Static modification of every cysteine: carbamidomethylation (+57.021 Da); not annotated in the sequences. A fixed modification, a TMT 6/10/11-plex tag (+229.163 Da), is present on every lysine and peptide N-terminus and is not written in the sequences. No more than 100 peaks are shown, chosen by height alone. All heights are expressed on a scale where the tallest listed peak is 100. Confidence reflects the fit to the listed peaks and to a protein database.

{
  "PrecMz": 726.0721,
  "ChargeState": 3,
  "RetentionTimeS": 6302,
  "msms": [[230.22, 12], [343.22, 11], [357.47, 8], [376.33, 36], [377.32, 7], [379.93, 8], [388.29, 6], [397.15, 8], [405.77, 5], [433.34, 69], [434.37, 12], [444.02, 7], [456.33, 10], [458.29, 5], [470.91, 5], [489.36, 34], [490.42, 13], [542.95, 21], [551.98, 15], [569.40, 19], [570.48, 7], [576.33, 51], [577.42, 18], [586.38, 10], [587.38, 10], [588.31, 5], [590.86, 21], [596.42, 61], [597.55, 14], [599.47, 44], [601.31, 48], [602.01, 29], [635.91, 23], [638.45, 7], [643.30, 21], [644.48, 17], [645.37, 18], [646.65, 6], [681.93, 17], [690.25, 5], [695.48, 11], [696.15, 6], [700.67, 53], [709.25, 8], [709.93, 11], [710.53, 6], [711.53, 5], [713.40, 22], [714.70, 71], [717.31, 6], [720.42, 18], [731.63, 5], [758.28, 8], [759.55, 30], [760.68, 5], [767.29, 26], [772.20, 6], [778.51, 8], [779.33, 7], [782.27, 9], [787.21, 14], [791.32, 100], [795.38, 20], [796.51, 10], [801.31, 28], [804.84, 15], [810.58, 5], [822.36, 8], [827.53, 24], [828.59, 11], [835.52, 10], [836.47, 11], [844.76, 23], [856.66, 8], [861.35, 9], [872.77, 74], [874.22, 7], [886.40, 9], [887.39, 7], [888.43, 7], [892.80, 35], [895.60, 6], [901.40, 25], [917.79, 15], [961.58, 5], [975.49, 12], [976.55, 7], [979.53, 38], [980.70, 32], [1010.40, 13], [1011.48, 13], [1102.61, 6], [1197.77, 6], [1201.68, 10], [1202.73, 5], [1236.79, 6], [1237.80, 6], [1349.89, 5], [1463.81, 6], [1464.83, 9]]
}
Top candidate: ILICYSPCINHSIK
ID confidence: 0.99
PTMs: only the fixed ones | Theoretical neutral mass: 2175.1950 Da | Precursor mass error: -0.2 ppm | Bonds covered: 11 of 13
Ion assignments: 343.22 (b1), 357.47 (y4 2+), 376.33 (y1), 377.32 (y1 iso1), 456.33 (b2), 470.91 (y6 2+), 489.36 (y2), 490.42 (y2 iso1), 569.40 (b3), 570.48 (b3 iso1), 576.33 (y3), 577.42 (y3 iso1), 599.47 (y8 2+), 643.30 (y9 2+), 695.48 (y4-H2O), 713.40 (y4), 720.42 (p-H2O 3+), 801.31 (b11 2+), 804.84 (y11 2+), 827.53 (y5), 828.59 (y5 iso1), 835.52 (b12-H2O 2+), 844.76 (b12 2+), 861.35 (y12 2+), 901.40 (b13 2+), 917.79 (y13 2+), 961.58 (b6-H2O), 979.53 (b6), 1197.77 (y8), 1236.79 (b8), 1349.89 (b9), 1463.81 (b10)

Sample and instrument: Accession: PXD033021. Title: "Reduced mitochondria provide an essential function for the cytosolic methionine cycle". Sample from Paratrimastix pyriformis. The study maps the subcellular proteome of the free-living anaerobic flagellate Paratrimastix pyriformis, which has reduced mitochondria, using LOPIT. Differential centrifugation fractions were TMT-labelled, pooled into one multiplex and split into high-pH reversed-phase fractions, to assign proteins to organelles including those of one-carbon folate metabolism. Recorded for this sample: material: cells; tmt channels: differential centrifugation subcellular fractions (LOPIT). Peptides were produced with trypsin as the protease. The spectra come from Orbitrap Fusion, and fragmentation was by CID. The fragment scans are low resolution (about ±0.5 m/z).